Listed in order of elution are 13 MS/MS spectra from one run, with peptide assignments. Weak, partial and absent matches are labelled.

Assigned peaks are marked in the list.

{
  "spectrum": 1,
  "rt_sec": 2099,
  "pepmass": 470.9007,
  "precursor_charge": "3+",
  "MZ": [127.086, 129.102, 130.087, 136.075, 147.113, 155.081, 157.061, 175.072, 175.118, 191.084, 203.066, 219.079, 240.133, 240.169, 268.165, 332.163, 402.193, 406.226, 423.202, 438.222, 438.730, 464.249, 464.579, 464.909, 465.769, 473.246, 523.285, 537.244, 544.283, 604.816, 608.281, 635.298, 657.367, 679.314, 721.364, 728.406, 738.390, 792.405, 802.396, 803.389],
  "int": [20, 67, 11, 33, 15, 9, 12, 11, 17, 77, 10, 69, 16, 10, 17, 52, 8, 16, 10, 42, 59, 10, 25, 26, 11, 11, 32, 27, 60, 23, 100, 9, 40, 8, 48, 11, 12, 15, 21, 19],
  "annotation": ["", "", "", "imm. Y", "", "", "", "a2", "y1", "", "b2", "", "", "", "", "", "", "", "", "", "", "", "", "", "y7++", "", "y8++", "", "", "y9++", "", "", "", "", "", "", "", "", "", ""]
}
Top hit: SDYDKEKLQER (prob. 0.90)
Mods: none
Bond coverage: 4 of 10
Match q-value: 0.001
Another precursor seems to contribute: M[+15.9949]AIANTM[+15.9949]R, charge 2, m/z 470.22; its peaks: b2 219.079, b3 332.163, y3 423.202, y4 537.244, y5 608.281, y6 721.364, y7 792.405

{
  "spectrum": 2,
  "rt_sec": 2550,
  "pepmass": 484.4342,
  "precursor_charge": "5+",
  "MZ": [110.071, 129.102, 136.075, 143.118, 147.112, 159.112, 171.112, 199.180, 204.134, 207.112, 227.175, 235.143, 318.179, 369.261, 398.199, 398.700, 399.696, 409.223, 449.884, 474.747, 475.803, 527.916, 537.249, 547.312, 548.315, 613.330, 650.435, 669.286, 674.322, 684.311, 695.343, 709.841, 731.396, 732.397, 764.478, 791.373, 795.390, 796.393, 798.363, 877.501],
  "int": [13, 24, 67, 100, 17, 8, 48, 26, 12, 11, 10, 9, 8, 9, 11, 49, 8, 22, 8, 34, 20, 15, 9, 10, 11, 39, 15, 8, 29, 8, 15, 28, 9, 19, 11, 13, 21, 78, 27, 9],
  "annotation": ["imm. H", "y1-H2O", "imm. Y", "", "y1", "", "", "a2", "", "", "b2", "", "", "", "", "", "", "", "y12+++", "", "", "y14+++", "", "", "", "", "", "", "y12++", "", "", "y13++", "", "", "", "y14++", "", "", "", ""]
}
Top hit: LLSNM[+15.9949]YVYAGSEHKHDAQNPK (prob. 0.90)
Mods: oxidation on M5
Bond coverage: 5 of 20
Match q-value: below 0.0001

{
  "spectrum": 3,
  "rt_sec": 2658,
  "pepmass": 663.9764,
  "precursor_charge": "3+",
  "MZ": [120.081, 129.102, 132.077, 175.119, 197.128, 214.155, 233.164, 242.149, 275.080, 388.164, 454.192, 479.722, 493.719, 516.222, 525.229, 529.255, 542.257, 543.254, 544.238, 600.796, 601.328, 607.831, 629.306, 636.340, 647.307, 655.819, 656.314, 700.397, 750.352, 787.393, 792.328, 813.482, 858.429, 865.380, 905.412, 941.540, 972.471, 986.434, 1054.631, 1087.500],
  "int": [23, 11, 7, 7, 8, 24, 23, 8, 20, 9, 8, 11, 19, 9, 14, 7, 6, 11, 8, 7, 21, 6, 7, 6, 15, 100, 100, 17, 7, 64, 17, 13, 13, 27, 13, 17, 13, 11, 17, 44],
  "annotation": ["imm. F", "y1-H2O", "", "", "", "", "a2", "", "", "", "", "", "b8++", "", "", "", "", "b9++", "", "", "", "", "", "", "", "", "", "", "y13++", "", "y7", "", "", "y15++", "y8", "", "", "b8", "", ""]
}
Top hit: FIDDSRDHVINAGENC[+57.0215]K (prob. 0.90)
Mods: carbamidomethylation on C16
Bond coverage: 5 of 16
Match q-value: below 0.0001
Another precursor seems to contribute: NC[+57.0215]LQIVGPGDKK, charge 2, m/z 664.85; its peaks: b2 275.080, b3 388.164, b4 516.222, y6 601.328, b5 629.306, y7 700.397, y8 813.482, y9 941.540

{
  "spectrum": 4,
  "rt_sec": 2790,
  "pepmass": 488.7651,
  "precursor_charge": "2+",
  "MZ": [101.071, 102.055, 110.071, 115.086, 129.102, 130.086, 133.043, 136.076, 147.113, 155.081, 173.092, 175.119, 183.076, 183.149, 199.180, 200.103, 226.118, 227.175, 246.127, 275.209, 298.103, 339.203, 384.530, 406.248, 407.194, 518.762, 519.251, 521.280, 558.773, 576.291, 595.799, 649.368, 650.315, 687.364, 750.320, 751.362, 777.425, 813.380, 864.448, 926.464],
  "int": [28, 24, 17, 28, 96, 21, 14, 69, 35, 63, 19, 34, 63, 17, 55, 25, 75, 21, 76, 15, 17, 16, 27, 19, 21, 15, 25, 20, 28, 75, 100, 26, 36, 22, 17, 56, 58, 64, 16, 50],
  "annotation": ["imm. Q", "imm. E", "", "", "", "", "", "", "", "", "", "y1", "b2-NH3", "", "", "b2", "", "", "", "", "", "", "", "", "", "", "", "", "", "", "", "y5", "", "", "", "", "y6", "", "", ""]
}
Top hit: AQQFVEVR (prob. 0.90)
Mods: none
Bond coverage: 3 of 7
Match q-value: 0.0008
Another precursor seems to contribute: EADPQLYEDMKK, charge 3, m/z 489.57; its peaks: y1 147.113, y2 275.209, y3 406.248, y5 650.315, y6 813.380, y7 926.464

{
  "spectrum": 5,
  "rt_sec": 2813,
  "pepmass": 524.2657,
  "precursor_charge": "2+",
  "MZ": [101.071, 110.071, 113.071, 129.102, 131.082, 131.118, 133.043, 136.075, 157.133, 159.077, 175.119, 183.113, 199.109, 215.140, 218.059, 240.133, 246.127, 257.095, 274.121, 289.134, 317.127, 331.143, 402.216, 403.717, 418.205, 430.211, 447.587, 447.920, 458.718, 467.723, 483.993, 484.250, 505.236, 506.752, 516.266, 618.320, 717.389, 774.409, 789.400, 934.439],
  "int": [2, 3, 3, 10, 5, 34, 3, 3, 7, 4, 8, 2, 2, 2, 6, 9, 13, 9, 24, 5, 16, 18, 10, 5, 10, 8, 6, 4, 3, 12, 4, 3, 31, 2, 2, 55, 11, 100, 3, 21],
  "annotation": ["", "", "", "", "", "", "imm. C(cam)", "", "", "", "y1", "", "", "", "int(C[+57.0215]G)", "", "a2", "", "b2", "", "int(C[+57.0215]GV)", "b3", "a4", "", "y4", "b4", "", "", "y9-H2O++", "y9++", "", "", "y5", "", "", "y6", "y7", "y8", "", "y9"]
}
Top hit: LC[+57.0215]GVLSGGER (prob. 0.99)
Mods: carbamidomethylation on C2
Bond coverage: 7 of 9
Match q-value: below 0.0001

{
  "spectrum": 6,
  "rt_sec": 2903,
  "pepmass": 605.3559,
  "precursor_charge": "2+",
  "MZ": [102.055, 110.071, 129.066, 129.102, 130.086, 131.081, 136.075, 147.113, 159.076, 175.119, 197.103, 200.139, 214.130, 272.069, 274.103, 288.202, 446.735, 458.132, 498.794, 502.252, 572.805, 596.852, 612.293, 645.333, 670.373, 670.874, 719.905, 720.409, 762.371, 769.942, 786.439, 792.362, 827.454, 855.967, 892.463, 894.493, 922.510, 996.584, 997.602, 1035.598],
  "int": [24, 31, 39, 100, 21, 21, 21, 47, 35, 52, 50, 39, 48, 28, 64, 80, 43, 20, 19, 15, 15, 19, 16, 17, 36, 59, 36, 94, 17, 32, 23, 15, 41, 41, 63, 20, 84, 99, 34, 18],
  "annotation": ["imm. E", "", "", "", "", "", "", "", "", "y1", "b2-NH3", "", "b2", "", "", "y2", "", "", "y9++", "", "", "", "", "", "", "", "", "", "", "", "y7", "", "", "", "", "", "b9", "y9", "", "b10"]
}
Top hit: GRPIQAGIELR (prob. 0.90)
Mods: none
Bond coverage: 4 of 10
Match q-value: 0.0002

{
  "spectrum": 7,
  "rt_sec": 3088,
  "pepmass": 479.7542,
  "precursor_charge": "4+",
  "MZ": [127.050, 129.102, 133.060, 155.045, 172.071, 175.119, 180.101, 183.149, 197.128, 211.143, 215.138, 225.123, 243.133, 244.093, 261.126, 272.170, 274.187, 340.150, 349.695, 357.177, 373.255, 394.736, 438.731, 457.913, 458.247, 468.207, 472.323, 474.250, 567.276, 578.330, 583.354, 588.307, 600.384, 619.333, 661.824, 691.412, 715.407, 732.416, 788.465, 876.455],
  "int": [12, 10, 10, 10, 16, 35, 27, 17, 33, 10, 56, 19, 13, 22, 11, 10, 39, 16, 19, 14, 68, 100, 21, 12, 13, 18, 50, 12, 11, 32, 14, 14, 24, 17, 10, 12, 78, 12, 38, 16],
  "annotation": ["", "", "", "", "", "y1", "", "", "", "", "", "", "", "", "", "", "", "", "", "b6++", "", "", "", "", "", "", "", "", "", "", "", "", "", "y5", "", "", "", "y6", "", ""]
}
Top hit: VNDREVVDGTVIAMNKR (prob. 0.90)
Mods: none
Bond coverage: 4 of 16
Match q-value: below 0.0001
Another precursor seems to contribute: ELDQVVVR, charge 2, m/z 479.27; its peaks: b2 243.133, y2 274.187, y3 373.255, y4 472.323, y5 600.384, y6 715.407

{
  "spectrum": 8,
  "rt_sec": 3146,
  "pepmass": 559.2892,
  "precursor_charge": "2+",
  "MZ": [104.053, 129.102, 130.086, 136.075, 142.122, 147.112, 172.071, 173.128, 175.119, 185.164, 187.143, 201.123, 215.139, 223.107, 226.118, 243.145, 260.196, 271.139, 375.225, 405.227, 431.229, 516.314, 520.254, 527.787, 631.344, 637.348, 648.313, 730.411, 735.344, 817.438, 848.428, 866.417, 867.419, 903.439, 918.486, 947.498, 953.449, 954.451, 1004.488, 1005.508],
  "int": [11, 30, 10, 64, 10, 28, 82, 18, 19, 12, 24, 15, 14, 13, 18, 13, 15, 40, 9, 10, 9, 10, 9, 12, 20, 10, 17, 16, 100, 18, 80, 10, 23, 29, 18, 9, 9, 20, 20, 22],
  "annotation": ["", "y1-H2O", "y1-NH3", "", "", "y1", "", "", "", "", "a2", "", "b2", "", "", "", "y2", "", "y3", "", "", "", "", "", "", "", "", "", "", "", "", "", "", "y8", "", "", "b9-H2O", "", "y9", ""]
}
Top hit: LTDDNAIDIK (prob. 0.98)
Mods: none
Bond coverage: 5 of 9
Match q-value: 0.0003

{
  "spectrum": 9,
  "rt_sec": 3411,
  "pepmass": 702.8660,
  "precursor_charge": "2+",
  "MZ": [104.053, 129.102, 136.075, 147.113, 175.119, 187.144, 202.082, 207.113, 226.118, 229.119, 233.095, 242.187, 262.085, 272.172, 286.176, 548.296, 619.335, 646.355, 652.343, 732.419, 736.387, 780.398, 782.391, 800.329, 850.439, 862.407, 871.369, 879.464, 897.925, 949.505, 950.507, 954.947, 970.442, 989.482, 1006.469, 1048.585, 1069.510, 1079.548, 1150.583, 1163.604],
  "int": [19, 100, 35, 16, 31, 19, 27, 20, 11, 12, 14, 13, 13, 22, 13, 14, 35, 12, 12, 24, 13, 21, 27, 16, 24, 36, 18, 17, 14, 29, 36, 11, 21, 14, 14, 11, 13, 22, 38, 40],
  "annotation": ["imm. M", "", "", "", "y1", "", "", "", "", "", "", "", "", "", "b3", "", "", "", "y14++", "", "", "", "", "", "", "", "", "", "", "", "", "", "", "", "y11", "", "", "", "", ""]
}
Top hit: TAIIGAGNM[+15.9949]GGSIAR (prob. 0.90)
Mods: oxidation on M9
Bond coverage: 4 of 14
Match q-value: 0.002
Another precursor seems to contribute: LKDVVNGYVLER, charge 2, m/z 702.90; its peaks: b2 242.187, y7 850.439, y8 949.505, y9 1048.585, y10 1163.604

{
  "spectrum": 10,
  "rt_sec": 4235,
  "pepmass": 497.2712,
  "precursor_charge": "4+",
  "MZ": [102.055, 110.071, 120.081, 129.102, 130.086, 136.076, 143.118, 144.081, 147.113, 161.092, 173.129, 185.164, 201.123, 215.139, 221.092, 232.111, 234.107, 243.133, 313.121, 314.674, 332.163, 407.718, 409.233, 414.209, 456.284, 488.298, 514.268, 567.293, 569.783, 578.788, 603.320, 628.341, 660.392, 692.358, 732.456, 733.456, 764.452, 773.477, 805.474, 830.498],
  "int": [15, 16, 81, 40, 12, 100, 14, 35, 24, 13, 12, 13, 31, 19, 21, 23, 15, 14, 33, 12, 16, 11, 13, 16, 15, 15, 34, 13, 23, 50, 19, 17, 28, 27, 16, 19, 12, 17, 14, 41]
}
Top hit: no confident match

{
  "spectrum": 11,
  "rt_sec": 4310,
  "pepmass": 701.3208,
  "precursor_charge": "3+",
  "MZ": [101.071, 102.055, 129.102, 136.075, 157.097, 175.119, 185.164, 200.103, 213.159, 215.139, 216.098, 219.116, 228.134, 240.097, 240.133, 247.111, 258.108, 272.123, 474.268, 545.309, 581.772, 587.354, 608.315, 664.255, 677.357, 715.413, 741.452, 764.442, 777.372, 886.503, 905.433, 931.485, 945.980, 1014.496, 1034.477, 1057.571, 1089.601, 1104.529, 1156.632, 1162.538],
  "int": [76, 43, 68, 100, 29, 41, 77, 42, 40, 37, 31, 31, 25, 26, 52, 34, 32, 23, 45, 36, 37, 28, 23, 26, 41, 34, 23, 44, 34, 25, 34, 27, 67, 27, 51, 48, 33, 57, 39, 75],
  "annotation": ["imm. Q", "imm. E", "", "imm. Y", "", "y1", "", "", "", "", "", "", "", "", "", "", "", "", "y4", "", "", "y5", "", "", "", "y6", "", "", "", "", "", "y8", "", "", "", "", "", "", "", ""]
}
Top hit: YYGGC[+57.0215]EVVDQSEQIAIDR (prob. 0.90)
Mods: carbamidomethylation on C5
Bond coverage: 5 of 17
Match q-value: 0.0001

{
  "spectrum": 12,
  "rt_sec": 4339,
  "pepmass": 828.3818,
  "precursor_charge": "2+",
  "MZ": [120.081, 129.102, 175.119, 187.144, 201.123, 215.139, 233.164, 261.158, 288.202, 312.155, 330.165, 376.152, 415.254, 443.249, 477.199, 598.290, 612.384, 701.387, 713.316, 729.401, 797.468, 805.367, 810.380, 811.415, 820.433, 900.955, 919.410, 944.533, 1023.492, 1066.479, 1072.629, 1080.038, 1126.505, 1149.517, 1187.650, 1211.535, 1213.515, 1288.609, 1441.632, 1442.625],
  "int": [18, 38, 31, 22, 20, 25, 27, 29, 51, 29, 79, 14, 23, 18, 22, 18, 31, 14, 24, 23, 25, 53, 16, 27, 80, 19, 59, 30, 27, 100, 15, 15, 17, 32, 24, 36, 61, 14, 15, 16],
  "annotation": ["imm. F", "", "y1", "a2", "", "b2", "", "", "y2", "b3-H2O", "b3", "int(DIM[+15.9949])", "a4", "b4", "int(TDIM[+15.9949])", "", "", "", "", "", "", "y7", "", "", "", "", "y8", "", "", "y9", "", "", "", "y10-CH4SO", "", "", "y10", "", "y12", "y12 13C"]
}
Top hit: ITDIM[+15.9949]FNGTDEDLR (prob. 0.99)
Mods: oxidation on M5
Bond coverage: 8 of 13
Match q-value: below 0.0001

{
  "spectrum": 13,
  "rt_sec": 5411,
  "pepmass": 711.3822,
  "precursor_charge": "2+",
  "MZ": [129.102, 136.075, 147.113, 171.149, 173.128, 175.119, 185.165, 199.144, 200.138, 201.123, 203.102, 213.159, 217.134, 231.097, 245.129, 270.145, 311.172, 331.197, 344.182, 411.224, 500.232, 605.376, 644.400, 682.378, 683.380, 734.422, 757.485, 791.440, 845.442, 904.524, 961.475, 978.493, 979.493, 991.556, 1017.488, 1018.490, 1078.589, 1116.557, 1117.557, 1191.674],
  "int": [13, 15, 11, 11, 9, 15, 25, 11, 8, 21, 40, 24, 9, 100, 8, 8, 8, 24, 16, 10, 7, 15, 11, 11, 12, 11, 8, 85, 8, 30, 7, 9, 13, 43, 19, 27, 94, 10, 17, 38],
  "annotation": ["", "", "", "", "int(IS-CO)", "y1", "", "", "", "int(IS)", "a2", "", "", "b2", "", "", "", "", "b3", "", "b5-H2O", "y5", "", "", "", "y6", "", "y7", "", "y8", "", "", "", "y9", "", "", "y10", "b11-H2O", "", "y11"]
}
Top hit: TEISSLGEFGLIR (prob. 0.99)
Mods: none
Bond coverage: 8 of 12
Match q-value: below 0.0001
Another precursor seems to contribute: IVISQANSTVVGDYGTITYK, charge 3, m/z 710.38; its peaks: y1 147.113, b2 213.159, y3 411.224, y6 682.378, y7 845.442, y9 1017.488

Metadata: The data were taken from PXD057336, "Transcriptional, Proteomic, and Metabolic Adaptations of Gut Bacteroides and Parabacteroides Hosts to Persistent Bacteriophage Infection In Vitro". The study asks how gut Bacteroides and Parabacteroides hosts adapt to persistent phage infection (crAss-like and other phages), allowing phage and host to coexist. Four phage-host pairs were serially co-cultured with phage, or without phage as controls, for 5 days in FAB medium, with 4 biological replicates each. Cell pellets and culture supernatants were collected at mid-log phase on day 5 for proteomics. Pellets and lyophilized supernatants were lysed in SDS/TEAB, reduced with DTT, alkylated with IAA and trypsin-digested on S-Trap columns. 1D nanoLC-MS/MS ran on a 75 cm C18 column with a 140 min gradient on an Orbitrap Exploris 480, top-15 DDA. For digestion, trypsin was used. Instrument: Orbitrap Exploris 480 (fragmentation by HCD).